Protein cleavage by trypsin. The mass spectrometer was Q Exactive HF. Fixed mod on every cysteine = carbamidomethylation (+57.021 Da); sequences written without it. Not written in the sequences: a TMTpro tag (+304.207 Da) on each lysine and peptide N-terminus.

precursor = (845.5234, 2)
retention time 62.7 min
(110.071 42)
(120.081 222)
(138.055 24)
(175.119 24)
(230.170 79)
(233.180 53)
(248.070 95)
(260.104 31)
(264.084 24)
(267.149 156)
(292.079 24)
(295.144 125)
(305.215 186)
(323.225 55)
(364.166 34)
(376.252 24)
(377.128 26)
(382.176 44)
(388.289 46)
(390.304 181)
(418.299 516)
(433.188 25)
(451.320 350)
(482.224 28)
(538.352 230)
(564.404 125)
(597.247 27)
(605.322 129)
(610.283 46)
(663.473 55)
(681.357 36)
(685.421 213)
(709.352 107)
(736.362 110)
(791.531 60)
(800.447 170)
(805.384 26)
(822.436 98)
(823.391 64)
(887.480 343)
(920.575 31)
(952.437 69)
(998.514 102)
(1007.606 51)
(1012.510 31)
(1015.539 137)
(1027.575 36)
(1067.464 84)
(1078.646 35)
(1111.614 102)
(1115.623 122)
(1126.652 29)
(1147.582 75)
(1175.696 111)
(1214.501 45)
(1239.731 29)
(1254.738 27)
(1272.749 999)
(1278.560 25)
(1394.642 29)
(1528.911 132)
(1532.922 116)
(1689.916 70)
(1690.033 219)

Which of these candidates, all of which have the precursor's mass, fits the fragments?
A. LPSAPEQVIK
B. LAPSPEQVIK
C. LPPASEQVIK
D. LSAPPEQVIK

Best fit: C

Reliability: 99%
Annotated peaks:
ion	m/z
tag ion	305.215
a1	390.304
b1	418.299
y1	451.320
internal-PPASE	482.224
y2	564.404
internal-PPASEQ	610.283
y3	663.473
y4	791.531
y5	920.575
y6	1007.606
b7	1027.575
y7	1078.646
b8	1126.652
y8	1175.696
b9	1239.731
y9-H2O	1254.738
y9	1272.749
p	1690.033